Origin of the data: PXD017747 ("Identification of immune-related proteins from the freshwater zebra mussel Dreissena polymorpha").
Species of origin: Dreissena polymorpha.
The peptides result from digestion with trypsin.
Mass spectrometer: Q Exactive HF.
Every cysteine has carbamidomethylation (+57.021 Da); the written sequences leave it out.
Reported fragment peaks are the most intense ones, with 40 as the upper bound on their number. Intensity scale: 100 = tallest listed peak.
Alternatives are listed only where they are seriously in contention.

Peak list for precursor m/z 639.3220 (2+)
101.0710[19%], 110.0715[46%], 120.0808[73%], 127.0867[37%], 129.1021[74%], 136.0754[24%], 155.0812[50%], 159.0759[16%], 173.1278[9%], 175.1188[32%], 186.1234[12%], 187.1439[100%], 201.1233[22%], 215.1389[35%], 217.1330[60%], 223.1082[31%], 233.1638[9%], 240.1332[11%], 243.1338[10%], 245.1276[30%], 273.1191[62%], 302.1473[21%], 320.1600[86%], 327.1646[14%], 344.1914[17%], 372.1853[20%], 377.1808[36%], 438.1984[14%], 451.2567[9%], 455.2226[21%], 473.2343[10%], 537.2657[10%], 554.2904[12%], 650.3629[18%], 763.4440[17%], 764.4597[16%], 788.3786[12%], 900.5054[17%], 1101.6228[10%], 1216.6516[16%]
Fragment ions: Imm-F at 120.08, b2 at 159.08, y2 at 223.11, b3 at 273.12, y3-H2O at 302.15, y3 at 320.16, a4 at 344.19, b4 at 372.19, y4 at 377.18, b5-H2O at 455.22, b5 at 473.23, b6-H2O at 554.29, b8 at 788.38
Rank 1: TGNVTVTDLGPFG - 99%
Molecular formula: C56H88N14O20; Monoisotopic mass: 1276.6299 Da; Mass error: -0.4 ppm; Share of listed intensity explained: 37%; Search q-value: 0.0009; Peptide ends: one end was not made by the enzyme; Stretches of unproven order: T1-G2, V6-D8, F12-G13